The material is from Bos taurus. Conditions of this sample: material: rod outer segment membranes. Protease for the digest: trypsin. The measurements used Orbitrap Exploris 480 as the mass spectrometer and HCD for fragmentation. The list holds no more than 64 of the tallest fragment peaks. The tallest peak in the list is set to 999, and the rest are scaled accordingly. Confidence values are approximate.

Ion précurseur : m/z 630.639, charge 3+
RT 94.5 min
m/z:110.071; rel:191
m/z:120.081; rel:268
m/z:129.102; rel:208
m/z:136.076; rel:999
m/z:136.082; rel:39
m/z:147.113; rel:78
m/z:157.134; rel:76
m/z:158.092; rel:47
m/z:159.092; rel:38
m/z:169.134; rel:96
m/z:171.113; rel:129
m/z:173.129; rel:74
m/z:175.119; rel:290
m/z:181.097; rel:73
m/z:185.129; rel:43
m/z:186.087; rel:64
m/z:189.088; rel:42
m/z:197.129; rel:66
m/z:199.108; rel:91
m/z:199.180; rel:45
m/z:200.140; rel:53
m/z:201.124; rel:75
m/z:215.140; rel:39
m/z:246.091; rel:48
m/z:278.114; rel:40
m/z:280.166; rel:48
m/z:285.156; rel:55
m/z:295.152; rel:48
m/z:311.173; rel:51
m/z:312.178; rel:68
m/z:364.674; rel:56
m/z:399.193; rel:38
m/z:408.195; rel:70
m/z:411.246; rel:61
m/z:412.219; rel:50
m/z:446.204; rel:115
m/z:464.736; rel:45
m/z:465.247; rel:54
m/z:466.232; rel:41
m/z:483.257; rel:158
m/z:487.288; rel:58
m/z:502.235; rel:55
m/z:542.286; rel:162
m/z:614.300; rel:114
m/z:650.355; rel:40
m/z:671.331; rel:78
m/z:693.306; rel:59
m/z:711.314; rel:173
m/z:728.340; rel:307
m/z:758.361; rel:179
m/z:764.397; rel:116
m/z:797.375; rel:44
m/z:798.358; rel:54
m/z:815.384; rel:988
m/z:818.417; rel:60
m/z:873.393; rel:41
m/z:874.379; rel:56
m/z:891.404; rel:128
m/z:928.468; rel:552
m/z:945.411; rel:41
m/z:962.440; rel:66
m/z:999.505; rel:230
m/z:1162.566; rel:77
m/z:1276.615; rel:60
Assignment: PTVNAMNYALGSEMVHR [0.99]
PTMs: none
Elemental formula: C80H128N24O25S2
Calculated mass: 1888.8924 Da
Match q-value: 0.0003
Protein's organism: Bos taurus
Measured neutral mass: 1888.895 Da
What each peak is:
  110.071 immonium H
  136.076 immonium Y
  157.134 int. AL-CO
  158.092 y1-NH3
  171.113 a2
  173.129 int. TV-CO
  175.119 y1
  181.097 b2-H2O
  185.129 int. AL
  186.087 int. NA
  199.108 b2
  201.124 int. TV
  246.091 int. MN
  278.114 int. NY
  280.166 b3-H2O
  285.156 int. VNA
  295.152 y2-NH3
  312.178 y2
  399.193 y7-H2O(2+)
  408.195 y7(2+)
  411.246 y3
  412.219 b4
  464.736 y8(2+)
  465.247 b5-H2O
  466.232 b5-NH3
  483.257 b5
  542.286 y4
  614.300 b6
  671.331 y5
  711.314 b7-NH3
  728.340 b7
  758.361 y6
  797.375 y7-H2O
  798.358 y7-NH3
  815.384 y7
  873.393 b8-H2O
  874.379 b8-NH3
  891.404 b8
  928.468 y8
  945.411 b9-NH3
  962.440 b9
  999.505 y9
  1162.566 y10
  1276.615 y11